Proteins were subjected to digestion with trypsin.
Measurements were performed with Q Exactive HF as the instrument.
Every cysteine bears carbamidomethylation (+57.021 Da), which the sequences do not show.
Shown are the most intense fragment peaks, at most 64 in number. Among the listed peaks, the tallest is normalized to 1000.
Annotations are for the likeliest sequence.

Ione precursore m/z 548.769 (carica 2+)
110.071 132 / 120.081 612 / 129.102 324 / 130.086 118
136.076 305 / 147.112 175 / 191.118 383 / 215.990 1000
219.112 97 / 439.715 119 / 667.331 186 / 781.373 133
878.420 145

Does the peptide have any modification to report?
No reportable modification.

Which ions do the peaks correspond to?
120.081  F immonium
129.102  y1-H2O
130.086  y1-NH3
136.076  Y immonium
147.112  y1
191.118  a2
219.112  b2
439.715  y7²⁺
667.331  y5
781.373  y6
878.420  y7

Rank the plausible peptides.
AFPNYEEVK [99%]

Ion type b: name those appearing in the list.
b2.